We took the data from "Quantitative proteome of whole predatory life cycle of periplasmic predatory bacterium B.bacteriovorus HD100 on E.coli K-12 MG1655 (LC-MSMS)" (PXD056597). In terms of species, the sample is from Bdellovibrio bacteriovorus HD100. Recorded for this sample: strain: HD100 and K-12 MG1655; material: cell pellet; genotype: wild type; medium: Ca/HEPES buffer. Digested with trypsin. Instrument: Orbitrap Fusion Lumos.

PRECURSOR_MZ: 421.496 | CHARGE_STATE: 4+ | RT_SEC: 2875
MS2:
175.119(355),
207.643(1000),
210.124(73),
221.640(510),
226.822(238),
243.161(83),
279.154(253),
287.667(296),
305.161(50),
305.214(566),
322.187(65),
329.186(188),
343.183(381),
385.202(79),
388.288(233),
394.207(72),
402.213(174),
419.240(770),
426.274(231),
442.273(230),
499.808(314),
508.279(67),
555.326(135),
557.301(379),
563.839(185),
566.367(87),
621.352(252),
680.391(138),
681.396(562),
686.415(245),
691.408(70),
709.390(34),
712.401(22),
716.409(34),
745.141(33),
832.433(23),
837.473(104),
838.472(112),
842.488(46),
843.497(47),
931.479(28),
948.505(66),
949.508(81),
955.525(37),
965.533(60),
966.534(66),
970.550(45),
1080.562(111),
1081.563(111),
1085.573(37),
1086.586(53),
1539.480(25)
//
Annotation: 175.119 -> y1, 322.187 -> y2, 419.240 -> y3, 210.124 -> y3^2, 426.274 -> y4^2, 499.808 -> y5^2, 563.839 -> y6^2, 621.352 -> y7^2, 442.273 -> b1, 221.640 -> b1^2, 557.301 -> b2, 279.154 -> b2^2, 343.183 -> b3^2, 832.433 -> b4, 681.396 -> b6^2, 305.161 -> y2-NH3, 402.213 -> y3-NH3, 555.326 -> y6-NH3^2, 305.214 -> intact tag
Sequence: (+304.21)-HDQFK(+304.21)PFR
Certainty: secure, 99%
Molecular formula: C66[13C]14H121N17[15N]4O18 | Monoisotopic mass: 1681.9550 Da | Backbone bonds with an ion: 7 of 7 | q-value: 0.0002 | Protein: Putative membrane protein (Bd0152, Q6MRD6) | Protein positions: 313-320 | Measured neutral mass: 1681.955 Da | Order not fixed by the main ion series: none